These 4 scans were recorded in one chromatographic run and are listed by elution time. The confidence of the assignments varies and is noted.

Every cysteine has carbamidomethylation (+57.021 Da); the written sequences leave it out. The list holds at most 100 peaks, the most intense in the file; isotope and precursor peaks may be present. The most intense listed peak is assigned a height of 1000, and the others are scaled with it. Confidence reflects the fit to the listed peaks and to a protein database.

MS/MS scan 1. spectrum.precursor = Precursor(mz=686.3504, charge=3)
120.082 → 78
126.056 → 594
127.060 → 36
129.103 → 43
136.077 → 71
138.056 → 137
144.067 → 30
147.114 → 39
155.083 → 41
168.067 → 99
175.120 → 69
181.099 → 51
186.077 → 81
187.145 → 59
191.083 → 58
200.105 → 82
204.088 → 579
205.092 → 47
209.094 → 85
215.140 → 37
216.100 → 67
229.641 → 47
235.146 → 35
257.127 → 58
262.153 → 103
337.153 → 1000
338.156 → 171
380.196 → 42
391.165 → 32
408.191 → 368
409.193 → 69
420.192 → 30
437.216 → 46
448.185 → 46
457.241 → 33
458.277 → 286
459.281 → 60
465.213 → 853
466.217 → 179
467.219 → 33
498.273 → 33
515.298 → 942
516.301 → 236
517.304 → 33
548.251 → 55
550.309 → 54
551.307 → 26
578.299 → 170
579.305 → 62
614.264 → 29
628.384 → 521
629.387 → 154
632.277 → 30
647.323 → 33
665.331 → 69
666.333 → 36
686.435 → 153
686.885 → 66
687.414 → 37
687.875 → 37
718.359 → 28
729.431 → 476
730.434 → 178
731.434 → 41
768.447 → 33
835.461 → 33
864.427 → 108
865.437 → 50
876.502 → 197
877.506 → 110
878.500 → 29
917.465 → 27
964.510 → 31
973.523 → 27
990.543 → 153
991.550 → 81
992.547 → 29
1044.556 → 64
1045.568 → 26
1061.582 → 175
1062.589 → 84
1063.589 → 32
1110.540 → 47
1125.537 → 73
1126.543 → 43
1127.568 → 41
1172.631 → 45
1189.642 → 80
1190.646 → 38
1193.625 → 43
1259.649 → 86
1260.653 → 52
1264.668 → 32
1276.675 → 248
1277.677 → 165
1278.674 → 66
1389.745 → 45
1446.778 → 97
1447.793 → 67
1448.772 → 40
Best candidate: GQ(deam)QPQAGLSQANFTLGPVSR 45% or GQQ(deam)PQAGLSQANFTLGPVSR 20% or GQQPQ(deam)AGLSQANFTLGPVSR 15% or GQQPQAGLSQANFTLGPVSR as its M+1 isotope 5%
Explained peaks (top candidate): 120.08 (Imm-F), 175.12 (y1), 229.64 (y4++), 257.13 (internal QAG), 262.15 (y2), 458.28 (y4), 459.28 (y4 M+1), 498.27 (y5-NH3), 515.30 (y5), 516.30 (y5 M+1), 517.30 (y5 M+2), 628.38 (y6), 629.39 (y6 M+1), 729.43 (y7), 730.43 (y7 M+1), 731.43 (y7 M+2), 876.50 (y8), 877.51 (y8 M+1), 973.52 (y9-NH3), 990.54 (y9), 991.55 (y9 M+1), 992.55 (y9 M+2), 1044.56 (y10-NH3), 1045.57 (y10-NH3 M+1), 1061.58 (y10), 1062.59 (y10 M+1), 1063.59 (y10 M+2), 1189.64 (y11), 1190.65 (y11 M+1), 1259.65 (y12-NH3), 1260.65 (y12-NH3 M+1), 1276.68 (y12), 1277.68 (y12 M+1), 1278.67 (y12 M+2), 1446.78 (y14), 1447.79 (y14 M+1)

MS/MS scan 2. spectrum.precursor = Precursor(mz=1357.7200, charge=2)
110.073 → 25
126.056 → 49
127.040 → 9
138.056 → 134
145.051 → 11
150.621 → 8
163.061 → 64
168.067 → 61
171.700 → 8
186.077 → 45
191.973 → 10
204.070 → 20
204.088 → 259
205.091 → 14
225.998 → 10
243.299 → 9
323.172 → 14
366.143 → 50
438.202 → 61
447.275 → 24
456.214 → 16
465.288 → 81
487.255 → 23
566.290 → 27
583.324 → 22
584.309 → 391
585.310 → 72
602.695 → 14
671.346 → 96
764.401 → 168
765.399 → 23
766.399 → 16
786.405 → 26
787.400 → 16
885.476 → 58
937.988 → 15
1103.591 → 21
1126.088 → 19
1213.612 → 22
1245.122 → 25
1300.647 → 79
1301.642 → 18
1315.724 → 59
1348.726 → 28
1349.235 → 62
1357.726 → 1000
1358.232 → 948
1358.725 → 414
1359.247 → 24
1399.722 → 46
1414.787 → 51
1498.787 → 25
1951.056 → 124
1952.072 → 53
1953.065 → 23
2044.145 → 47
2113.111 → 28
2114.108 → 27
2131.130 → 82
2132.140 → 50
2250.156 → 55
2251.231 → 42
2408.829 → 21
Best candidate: LLTHPSDPLELVVSGAAETLSPPQN(deam)K 55% or LLTHPSDPLELVVSGAAETLSPPQ(deam)NK 30%
Explained peaks (top candidate): 110.07 (Imm-H), 323.17 (internal PPQ), 438.20 (internal PPQN(deam)), 447.28 (b4-H2O), 465.29 (b4), 487.26 (y4), 584.31 (y5), 585.31 (y5 M+1), 671.35 (y6), 764.40 (b7), 765.40 (b7 M+1), 766.40 (b7 M+2), 885.48 (y8), 1103.59 (b10), 1213.61 (y12), 1300.65 (y13), 1301.64 (y13 M+1), 1315.72 (b12), 1348.73 (precursor-H2O++), 1349.24 (precursor-NH3++), 1357.73 (precursor++), 1358.23 (precursor++ M+1), 1358.73 (precursor++ M+2), 1399.72 (y14), 1414.79 (b13), 1498.79 (y15), 1951.06 (y19), 1952.07 (y19 M+1), 1953.07 (y19 M+2), 2044.15 (b20), 2113.11 (b21-H2O), 2114.11 (b21-H2O M+1), 2131.13 (b21), 2132.14 (b21 M+1), 2250.16 (y22)

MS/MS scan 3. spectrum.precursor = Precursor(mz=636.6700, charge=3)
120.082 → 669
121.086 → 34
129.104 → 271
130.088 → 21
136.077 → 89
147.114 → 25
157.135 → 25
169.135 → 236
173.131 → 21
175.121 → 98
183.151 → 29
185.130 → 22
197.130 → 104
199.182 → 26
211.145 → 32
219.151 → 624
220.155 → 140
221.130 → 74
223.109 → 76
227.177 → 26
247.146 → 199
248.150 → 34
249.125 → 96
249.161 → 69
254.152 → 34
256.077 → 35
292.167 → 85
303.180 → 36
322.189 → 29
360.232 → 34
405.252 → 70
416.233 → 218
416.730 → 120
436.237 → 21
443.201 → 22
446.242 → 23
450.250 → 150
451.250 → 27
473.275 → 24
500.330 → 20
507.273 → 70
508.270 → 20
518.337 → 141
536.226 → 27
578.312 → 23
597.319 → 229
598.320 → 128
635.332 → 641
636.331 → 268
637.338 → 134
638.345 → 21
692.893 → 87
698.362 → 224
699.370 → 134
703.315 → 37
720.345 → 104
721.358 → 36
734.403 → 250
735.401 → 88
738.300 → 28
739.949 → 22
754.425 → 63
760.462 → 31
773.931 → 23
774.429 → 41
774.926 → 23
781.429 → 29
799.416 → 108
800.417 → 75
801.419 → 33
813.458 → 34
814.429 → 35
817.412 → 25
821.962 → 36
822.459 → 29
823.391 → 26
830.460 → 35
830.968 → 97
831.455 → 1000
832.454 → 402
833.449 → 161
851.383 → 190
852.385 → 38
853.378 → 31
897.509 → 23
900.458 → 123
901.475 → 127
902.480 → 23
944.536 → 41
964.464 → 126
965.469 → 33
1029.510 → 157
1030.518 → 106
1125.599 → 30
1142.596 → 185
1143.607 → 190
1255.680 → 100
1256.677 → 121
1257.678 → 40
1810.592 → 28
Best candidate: (ac)-ITMHKILETTTFFQR 90%
Explained peaks: 120.08 (Imm-F), 121.09 (Imm-F M+1), 175.12 (y1), 303.18 (y2), 450.25 (y3), 451.25 (y3 M+1), 597.32 (y4), 598.32 (y4 M+1), 698.36 (y5), 699.37 (y5 M+1), 799.42 (y6), 800.42 (y6 M+1), 801.42 (y6 M+2), 900.46 (y7), 1029.51 (y8), 1030.52 (y8 M+1), 1142.60 (y9), 1143.61 (y9 M+1), 1255.68 (y10), 1256.68 (y10 M+1), 1257.68 (y10 M+2)
Probable co-eluting peptide: LAMQEFMILPVGAANFR [z=3] - 185.13 (b2), 322.19 (y2), 436.24 (y3), 507.27 (y4), 578.31 (y5), 635.33 (y6), 720.35 (b6), 734.40 (y7), 831.46 (y8), 851.38 (b7), 944.54 (y9)

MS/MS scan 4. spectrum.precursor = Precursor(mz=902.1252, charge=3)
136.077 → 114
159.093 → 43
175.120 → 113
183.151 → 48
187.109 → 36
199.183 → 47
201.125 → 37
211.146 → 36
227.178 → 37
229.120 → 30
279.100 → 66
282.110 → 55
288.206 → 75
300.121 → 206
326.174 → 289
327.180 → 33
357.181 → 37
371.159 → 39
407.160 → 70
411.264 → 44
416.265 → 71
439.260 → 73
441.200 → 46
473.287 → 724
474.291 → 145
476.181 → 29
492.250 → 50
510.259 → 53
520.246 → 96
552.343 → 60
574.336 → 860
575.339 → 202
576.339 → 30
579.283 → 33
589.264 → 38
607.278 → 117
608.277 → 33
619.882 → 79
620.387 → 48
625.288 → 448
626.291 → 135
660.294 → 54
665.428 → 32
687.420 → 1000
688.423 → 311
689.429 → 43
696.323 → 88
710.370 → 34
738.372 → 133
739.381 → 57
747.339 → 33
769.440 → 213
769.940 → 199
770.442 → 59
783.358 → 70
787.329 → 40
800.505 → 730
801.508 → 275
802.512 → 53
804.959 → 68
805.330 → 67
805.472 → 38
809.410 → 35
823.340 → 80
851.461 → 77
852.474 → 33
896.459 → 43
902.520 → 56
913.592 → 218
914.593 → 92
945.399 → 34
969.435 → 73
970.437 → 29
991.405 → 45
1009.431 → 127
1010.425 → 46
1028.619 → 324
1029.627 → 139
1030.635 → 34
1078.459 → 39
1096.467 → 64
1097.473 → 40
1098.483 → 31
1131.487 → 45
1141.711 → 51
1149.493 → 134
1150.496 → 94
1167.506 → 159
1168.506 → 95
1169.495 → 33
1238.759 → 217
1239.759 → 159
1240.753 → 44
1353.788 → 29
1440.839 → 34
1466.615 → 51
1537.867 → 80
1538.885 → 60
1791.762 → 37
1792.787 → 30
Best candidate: GAYN(deam)LSSEWSAPSDPLDILITGQIR 99%
Explained peaks: 136.08 (Imm-Y), 159.09 (Imm-W), 175.12 (y1), 183.15 (internal PL-CO), 199.18 (internal IL-CO), 201.13 (internal LS), 211.15 (internal PL), 227.18 (internal IL), 229.12 (internal N(deam)L), 279.10 (internal YN(deam)), 282.11 (internal PSD-H2O), 288.21 (y2), 300.12 (internal PSD), 326.17 (internal DPL), 327.18 (internal DPL M+1), 371.16 (internal APSD), 407.16 (b4), 416.27 (y3), 439.26 (internal PLDI), 441.20 (internal DPLD), 473.29 (y4), 474.29 (y4 M+1), 492.25 (a5), 510.26 (internal PSDPL), 520.25 (b5), 552.34 (internal PLDIL), 574.34 (y5), 575.34 (y5 M+1), 576.34 (y5 M+2), 579.28 (a6), 589.26 (b6-H2O), 607.28 (b6), 608.28 (b6 M+1), 619.88 (y11++), 620.39 (y11++ M+1), 625.29 (internal PSDPLD), 626.29 (internal PSDPLD M+1), 665.43 (internal PLDILI), 687.42 (y6), 688.42 (y6 M+1), 689.43 (y6 M+2), 769.44 (y14++), 769.94 (y14++ M+1), 770.44 (y14++ M+2), 800.51 (y7), 801.51 (y7 M+1), 802.51 (y7 M+2), 804.96 (y15++), 896.46 (precursor-NH3+++), 913.59 (y8), 914.59 (y8 M+1), 1009.43 (b9), 1010.43 (b9 M+1), 1028.62 (y9), 1029.63 (y9 M+1), 1030.64 (y9 M+2), 1078.46 (b10-H2O), 1096.47 (b10), 1097.47 (b10 M+1), 1098.48 (b10 M+2), 1141.71 (y10), 1149.49 (b11-H2O), 1150.50 (b11-H2O M+1), 1167.51 (b11), 1168.51 (b11 M+1), 1238.76 (y11), 1239.76 (y11 M+1), 1240.75 (y11 M+2), 1353.79 (y12), 1466.62 (b14), 1537.87 (y14)

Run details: Sample species: Homo sapiens. Method used for fragmentation: HCD.